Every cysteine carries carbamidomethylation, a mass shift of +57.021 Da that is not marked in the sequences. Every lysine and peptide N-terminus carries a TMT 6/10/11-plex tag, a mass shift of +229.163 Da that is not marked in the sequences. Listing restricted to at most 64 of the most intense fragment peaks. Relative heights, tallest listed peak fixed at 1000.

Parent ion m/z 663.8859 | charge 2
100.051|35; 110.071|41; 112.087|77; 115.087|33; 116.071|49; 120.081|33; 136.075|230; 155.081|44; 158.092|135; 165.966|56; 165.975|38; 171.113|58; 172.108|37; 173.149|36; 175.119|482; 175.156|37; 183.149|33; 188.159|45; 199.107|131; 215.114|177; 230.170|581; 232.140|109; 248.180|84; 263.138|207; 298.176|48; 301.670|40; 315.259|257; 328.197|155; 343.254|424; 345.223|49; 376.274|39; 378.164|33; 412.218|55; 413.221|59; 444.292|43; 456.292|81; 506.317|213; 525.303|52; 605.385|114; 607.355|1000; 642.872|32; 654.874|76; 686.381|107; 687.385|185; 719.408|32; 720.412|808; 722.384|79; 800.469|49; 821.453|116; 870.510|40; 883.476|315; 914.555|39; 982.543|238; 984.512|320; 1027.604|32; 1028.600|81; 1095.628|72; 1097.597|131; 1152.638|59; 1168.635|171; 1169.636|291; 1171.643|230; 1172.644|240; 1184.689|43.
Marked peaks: y5 = 607.355 | b4 = 720.412 | whole tag = 230.170 | y1 = 175.119 | b1 = 343.254 | y8 = 984.512 | b5 = 883.476 | a1 = 315.259 | b6 = 982.543 | immonium Y = 136.075 | b2 = 506.317 | YV internal = 263.138 | y2-NH3 = 215.114 | y3-NH3 = 328.197 | y1-NH3 = 158.092 | y7 = 821.453 | b3 = 605.385 | y2 = 232.140 | y6 = 722.384 | immonium R-NH3 = 112.087 | prec-H2O++ = 654.874 | b7 = 1095.628 | LG internal = 171.113 | y3 = 345.223 | y4 = 444.292 | YVD internal = 378.164
Matches:
1) LYVDYVLGR, probability 99%
Elemental formula: C60[13C]4H100N13[15N]O16
Monoisotopic mass: 1325.7546 Da
Share of listed intensity explained: 69%
Cleavages seen: 8 of 8
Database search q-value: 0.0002
Taxon: Oceanidesulfovibrio marinus

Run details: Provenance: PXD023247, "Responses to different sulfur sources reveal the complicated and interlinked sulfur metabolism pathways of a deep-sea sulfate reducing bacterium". Origin (species): Oceanidesulfovibrio marinus. Conditions of this sample: run type: fraction series; strain: CS1; material: cells. The sample was digested using trypsin. Fragment spectra were generated by HCD and measured on Q Exactive Plus.